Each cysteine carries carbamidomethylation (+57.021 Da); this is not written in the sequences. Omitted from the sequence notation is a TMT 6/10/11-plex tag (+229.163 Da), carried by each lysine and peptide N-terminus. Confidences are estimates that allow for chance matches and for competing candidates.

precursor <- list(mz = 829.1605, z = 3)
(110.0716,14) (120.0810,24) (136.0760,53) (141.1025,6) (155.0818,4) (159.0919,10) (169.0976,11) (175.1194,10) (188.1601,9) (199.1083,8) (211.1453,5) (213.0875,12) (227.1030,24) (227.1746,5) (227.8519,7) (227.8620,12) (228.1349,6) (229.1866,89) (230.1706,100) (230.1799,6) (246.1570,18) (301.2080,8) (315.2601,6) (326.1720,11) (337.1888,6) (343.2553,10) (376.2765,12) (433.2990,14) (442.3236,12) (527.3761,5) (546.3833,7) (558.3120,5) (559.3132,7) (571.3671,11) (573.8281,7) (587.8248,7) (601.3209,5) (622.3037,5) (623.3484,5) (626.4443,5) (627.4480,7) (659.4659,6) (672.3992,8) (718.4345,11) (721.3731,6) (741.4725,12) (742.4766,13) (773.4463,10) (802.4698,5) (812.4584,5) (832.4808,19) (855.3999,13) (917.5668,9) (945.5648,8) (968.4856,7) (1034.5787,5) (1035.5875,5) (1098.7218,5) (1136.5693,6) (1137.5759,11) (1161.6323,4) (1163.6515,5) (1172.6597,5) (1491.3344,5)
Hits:
* LLAVDYEQVQPDILILGK (very strong, 99%)
PTMs: only the fixed ones; Formula: C110[13C]8H195N23[15N]2O32; Monoisotopic mass: 2484.4609 Da; Precursor error: -0.5 ppm; Share of listed intensity explained: 32%; Bond coverage: 9 of 17; Protein match: Ornithine aminotransferase, mitochondrial (Oat, Q9VW26); Protein positions: 269-286; Species: Drosophila melanogaster; Neutral mass: 2484.460 Da
Annotation: imm(Y) at 136.08, whole tag at 230.17, a1 at 315.26, b1 at 343.26, y1 at 376.28, y2 at 433.30, b3 at 527.38, y3 at 546.38, b4 at 626.44, y4 at 659.47, y11-NH3 2+ at 718.43, b5 at 741.47, b8 at 1161.63

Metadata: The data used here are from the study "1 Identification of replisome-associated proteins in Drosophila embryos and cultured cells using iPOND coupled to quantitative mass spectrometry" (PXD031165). Sample from Drosophila melanogaster. Conditions of this sample: extract: iPOND streptavidin pull-down of EdU-labelled nascent chromatin; multiplexed conditions: EdU pulse and thymidine chase replicates. Digested with trypsin. MS2 fragmentation method: HCD.